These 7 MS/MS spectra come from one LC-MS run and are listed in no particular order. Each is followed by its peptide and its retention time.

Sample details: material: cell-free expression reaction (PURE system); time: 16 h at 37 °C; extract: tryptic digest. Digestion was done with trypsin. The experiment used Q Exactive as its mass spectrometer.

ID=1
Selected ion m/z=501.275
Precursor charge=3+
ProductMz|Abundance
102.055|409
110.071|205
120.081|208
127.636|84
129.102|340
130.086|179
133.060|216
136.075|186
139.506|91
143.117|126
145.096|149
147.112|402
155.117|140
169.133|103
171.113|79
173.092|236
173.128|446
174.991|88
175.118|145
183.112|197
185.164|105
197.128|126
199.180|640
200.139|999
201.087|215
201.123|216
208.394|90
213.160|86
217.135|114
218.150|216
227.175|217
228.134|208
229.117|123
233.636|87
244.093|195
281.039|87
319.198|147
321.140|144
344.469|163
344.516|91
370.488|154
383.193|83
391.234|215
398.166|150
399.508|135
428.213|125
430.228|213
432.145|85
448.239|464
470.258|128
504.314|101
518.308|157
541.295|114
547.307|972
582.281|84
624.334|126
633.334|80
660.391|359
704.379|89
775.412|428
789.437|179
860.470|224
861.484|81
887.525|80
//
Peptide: LIDQATAEIVETAK, probability 99%
What each peak is: 102.055 [immonium E]; 129.102 [y1-H2O]; 130.086 [y1-NH3]; 147.112 [y1]; 199.180 [a2]; 200.139 [y2-H2O]; 201.123 [y2-NH3]; 218.150 [y2]; 227.175 [b2]; 319.198 [y3]; 428.213 [int(IDQA)]; 430.228 [y4-H2O]; 448.239 [y4]; 470.258 [b4]; 541.295 [b5]; 547.307 [y5]; 624.334 [b6-H2O]; 660.391 [y6]; 789.437 [y7]; 860.470 [y8]
RT: 88.4 min

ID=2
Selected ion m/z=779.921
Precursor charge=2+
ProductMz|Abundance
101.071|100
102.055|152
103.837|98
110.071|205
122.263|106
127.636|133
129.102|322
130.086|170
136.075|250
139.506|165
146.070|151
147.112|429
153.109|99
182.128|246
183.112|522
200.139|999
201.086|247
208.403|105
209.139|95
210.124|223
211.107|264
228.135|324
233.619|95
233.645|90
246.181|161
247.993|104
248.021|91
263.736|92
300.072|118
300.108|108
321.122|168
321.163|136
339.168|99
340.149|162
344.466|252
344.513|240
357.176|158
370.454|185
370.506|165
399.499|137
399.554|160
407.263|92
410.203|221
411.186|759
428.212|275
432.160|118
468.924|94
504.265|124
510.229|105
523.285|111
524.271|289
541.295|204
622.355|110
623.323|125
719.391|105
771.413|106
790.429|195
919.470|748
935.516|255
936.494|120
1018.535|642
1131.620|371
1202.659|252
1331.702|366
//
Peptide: QVEALVEASKEEVK, probability 99%
What each peak is: 101.071 [a1]; 102.055 [immonium E]; 129.102 [y1-H2O]; 130.086 [y1-NH3]; 147.112 [y1]; 200.139 [a2]; 201.086 [int(EA)]; 210.124 [b2-H2O]; 211.107 [b2-NH3]; 228.135 [b2]; 246.181 [y2]; 339.168 [b3-H2O]; 340.149 [b3-NH3]; 357.176 [b3]; 410.203 [b4-H2O]; 411.186 [b4-NH3]; 428.212 [b4]; 504.265 [y4]; 523.285 [b5-H2O]; 524.271 [b5-NH3]; 541.295 [b5]; 622.355 [b6-H2O]; 719.391 [y6]; 790.429 [y7]; 919.470 [y8]; 1018.535 [y9]; 1131.620 [y10]; 1202.659 [y11]; 1331.702 [y12]
RT: 65.5 min

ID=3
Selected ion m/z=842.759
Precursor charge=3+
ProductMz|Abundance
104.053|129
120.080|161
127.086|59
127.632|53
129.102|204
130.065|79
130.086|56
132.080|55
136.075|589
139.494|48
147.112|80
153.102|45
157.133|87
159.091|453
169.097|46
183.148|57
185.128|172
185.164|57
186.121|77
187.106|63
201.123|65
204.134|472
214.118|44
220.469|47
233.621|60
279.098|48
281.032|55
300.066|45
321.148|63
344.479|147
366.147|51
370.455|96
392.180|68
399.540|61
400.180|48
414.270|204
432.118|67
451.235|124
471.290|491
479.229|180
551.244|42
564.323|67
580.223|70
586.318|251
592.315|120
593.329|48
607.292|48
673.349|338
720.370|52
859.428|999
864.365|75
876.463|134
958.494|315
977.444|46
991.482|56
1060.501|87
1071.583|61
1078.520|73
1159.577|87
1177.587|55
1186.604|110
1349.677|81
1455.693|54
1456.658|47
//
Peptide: LAMYIQGVDSVYDLVWSDGPLGK, probability 99%
What each peak is: 104.053 [immonium M]; 129.102 [y1-H2O]; 130.086 [y1-NH3]; 136.075 [immonium Y]; 147.112 [y1]; 157.133 [a2]; 159.091 [immonium W]; 185.128 [b2]; 186.121 [y2-H2O]; 187.106 [y2-NH3]; 204.134 [y2]; 279.098 [int(YD)]; 366.147 [int(AMY)]; 392.180 [int(YDL)]; 400.180 [int(QGVD)]; 414.270 [y4]; 451.235 [a4]; 471.290 [y5]; 479.229 [b4]; 564.323 [a5]; 586.318 [y6]; 592.315 [b5]; 673.349 [y7]; 720.370 [b6]; 859.428 [y8]; 876.463 [b8]; 958.494 [y9]; 991.482 [b9]; 1060.501 [b10-H2O]; 1071.583 [y10]; 1078.520 [b10]; 1159.577 [b11-H2O]; 1177.587 [b11]; 1186.604 [y11]; 1349.677 [y12]; 1455.693 [b13]
RT: 117.0 min

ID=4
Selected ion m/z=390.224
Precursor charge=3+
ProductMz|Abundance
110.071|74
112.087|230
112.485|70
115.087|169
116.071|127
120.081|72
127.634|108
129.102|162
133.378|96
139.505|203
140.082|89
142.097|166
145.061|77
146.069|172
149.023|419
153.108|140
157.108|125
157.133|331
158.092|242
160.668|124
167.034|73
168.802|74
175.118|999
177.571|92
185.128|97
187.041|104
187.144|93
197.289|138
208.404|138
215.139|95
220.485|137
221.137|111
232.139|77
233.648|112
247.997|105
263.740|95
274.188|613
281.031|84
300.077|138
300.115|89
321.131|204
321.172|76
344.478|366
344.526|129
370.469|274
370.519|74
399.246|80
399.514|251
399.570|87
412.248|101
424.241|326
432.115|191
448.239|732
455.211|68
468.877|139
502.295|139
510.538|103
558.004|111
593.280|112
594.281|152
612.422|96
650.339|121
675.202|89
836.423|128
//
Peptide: RQRPELDVR, probability 99%
What each peak is: 112.087 [immonium R-NH3]; 157.108 [y1-H2O]; 158.092 [y1-NH3]; 175.118 [y1]; 221.137 [b3++]; 274.188 [y2]; 424.241 [b3-NH3]; 448.239 [b7++]; 455.211 [int(PELD)]; 502.295 [y4]; 650.339 [b5-NH3]
RT: 33.0 min

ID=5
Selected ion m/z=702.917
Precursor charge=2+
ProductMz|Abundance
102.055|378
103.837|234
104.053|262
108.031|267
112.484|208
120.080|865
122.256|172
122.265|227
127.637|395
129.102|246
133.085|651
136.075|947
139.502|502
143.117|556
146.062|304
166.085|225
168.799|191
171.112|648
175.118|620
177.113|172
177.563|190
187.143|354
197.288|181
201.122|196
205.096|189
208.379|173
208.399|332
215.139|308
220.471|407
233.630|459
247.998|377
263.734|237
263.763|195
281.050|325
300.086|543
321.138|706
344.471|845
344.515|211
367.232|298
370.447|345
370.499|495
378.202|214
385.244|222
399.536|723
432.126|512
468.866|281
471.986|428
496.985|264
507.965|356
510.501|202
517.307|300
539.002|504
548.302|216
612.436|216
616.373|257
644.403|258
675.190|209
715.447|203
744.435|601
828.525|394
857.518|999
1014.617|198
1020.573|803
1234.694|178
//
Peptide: AVTLYLGAVAATVR, probability 99%
What each peak is: 136.075 [immonium Y]; 143.117 [a2]; 171.112 [b2]; 175.118 [y1]; 367.232 [b4-H2O]; 378.202 [int(TLY)]; 385.244 [b4]; 517.307 [y5]; 548.302 [b5]; 616.373 [y6]; 744.435 [y8]; 857.518 [y9]; 1020.573 [y10]; 1234.694 [y12]
RT: 123.6 min

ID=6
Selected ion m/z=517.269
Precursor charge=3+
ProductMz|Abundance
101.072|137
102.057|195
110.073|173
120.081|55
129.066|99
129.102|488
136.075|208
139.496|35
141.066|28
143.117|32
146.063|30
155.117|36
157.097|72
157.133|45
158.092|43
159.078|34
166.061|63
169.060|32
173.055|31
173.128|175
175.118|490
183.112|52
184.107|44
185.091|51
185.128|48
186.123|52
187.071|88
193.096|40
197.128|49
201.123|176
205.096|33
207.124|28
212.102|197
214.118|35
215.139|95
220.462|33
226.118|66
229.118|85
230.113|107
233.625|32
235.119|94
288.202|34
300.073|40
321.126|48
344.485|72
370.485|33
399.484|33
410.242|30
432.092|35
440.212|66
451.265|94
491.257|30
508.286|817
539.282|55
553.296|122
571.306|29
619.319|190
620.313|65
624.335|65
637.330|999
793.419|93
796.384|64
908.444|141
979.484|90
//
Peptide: GATVELADGVEGYLR, probability 99%
What each peak is: 101.072 [a2]; 129.066 [b2]; 129.102 [int(GV-CO)]; 136.075 [immonium Y]; 157.097 [int(GV)]; 157.133 [int(LA-CO)]; 158.092 [y1-NH3]; 173.055 [int(DG)]; 173.128 [int(TV-CO)]; 175.118 [y1]; 183.112 [int(TV-H2O)]; 185.128 [int(LA)]; 187.071 [int(AD)]; 201.123 [int(TV)]; 212.102 [b3-H2O]; 229.118 [int(VE)]; 230.113 [b3]; 288.202 [y2]; 440.212 [b5-H2O]; 451.265 [y3]; 491.257 [y4-NH3]; 508.286 [y4]; 553.296 [b6-H2O]; 571.306 [b6]; 619.319 [y5-H2O]; 624.335 [b7-H2O]; 637.330 [y5]; 793.419 [y7]; 796.384 [b9-H2O]; 908.444 [y8]; 979.484 [y9]
RT: 98.6 min

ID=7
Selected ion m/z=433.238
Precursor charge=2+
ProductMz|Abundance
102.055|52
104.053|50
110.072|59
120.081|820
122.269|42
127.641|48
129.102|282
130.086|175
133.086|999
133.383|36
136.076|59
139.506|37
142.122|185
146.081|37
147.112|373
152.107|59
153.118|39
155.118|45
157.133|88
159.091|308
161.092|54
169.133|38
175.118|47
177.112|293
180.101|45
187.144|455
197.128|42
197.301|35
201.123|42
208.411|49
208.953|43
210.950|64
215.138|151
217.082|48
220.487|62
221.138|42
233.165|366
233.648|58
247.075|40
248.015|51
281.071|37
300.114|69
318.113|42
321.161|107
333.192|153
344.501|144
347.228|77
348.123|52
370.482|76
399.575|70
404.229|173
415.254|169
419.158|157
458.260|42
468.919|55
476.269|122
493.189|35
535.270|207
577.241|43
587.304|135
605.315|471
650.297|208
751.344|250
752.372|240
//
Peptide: LFEESLK, probability 99%
What each peak is: 102.055 [immonium E]; 120.081 [immonium F]; 129.102 [y1-H2O]; 130.086 [y1-NH3]; 147.112 [y1]; 233.165 [a2]; 347.228 [y3]; 458.260 [y4-H2O]; 476.269 [y4]; 493.189 [int(FEES)]; 587.304 [y5-H2O]; 605.315 [y5]; 752.372 [y6]
RT: 63.0 min